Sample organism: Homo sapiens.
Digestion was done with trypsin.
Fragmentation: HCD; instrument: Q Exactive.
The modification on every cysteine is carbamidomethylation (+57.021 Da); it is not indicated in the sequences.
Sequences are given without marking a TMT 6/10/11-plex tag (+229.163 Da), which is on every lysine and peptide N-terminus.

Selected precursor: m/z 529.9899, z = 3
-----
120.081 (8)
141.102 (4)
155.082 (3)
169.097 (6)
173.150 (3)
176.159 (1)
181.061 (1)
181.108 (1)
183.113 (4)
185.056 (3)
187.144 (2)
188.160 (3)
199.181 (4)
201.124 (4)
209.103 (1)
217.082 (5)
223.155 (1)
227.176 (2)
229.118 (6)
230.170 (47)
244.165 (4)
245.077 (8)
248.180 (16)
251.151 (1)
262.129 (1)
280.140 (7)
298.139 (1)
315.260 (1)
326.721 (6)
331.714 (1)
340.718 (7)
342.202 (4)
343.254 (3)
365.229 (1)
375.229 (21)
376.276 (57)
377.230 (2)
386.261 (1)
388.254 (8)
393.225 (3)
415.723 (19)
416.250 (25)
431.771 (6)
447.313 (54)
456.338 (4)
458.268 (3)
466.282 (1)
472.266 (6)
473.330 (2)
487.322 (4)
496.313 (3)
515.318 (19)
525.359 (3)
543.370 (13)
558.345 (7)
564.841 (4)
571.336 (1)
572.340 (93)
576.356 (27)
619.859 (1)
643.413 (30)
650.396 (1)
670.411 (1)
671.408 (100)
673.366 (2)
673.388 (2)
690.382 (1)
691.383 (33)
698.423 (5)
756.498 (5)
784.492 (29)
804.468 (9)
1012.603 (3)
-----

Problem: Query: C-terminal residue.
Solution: The residue is lysine (K).

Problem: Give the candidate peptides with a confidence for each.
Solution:
- WVGVILDEAK: 99%

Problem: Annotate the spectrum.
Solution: 671.41 b4, 572.34 b3, 376.28 y1, 447.31 y2, 230.17 cleaved tag, 691.38 y4, 643.41 a4, 784.49 b5, 576.36 y3, 416.25 b1, 515.32 b2, 804.47 y5, 245.08 internal DE, 388.25 a1, 558.35 y3-H2O, 229.12 internal LD, 217.08 internal DE-CO, 756.50 a5, 199.18 internal IL-CO, 487.32 a2, 201.12 internal LD-CO, 342.20 internal ILD, 1012.60 b7, 673.37 y4-H2O, 227.18 internal IL

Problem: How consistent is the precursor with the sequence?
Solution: The deviation from the calculated m/z of 529.9885 is +2.6 ppm.